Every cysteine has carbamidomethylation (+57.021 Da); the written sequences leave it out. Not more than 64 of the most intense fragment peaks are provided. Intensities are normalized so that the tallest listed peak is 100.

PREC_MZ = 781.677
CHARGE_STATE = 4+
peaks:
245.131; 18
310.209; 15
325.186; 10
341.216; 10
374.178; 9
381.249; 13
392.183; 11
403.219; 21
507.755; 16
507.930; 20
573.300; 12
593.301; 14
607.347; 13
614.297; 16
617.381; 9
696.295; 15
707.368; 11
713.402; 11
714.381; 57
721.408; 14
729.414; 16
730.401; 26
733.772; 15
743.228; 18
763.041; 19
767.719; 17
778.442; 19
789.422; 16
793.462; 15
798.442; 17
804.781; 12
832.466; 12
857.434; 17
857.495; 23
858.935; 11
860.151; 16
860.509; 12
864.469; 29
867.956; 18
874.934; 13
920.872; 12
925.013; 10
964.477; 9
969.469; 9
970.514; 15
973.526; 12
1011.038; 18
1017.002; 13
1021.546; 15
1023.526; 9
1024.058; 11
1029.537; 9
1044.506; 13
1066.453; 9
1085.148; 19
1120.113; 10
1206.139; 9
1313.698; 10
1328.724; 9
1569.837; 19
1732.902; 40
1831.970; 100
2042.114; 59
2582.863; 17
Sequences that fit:
1) IMELNLPTGIPIVYELDQNLKPTKPMR (0.90)
Modified residues: none | Formula: C141H235N35O40S2 | Theoretical neutral mass: 3122.6872 Da | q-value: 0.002 | Source protein: Phosphoglycerate mutase 2 (Pgam2, O70250) | Protein positions: 205-231 | Protein's organism: Mus musculus | Neutral mass: 3122.679 Da | Cleavage: one end was not made by the enzyme
Fragment annotation: {"245.131": "b2", "325.186": "int. NLP", "341.216": "int. LNL", "374.178": "b3", "381.249": "int. GIPI", "392.183": "int. VYE", "403.219": "y3", "714.381": "b6", "729.414": "y6", "857.495": "y7", "1021.546": "y17++", "1569.837": "y13", "1732.902": "y14", "1831.970": "y15", "2042.114": "y17"}

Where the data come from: The analysed material came from Mus musculus. Sample conditions: material: sperm from caudal epididymis; time: 8 weeks old; multiplexed genotypes: Tmem232 knockout and wild type. Digestion: trypsin. Instrument for these spectra: timsTOF Pro. Charge deconvolution was applied to those fragments whose charge was readable.